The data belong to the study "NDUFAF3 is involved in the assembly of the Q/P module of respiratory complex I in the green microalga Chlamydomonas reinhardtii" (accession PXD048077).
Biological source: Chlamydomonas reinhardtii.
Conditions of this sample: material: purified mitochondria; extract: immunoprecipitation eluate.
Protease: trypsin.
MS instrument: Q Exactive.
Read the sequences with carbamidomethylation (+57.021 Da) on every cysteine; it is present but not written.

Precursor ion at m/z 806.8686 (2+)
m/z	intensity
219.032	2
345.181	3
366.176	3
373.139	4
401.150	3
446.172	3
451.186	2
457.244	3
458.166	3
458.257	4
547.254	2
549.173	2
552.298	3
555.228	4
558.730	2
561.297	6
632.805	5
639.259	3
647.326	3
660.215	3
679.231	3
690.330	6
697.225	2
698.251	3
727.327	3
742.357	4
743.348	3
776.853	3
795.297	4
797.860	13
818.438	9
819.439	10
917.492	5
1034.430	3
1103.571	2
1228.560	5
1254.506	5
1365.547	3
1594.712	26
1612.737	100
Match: EGYCGEVKESDLAR 99%
PTMs: only the fixed ones
Monoisotopic mass: 1611.7199 Da
Mass error: +1.7 ppm
Share of listed intensity explained: 64%
Backbone bonds with an ion: 7 of 13
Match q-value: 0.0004
Protein match: FAD-binding domain-containing protein (CHLRE_16g690431v5, A8JAG1)
Taxon: Chlamydomonas reinhardtii
Order taken from the database: G2-C4, G5-E6, S10-D11, L12-R14
Fragment assignments: 446.172: int(CGEV), 457.244: y_4-NH3, 549.173: b_5-H2O, 552.298: y_10++, 561.297: y_5, 690.330: y_6, 742.357: y_13++, 795.297: b_7, 797.860: p-H2O++, 818.438: y_7, 819.439: y_7 iso1, 917.492: y_8, 1034.430: b_9-H2O, 1103.571: y_10, 1254.506: b_11, 1612.737: p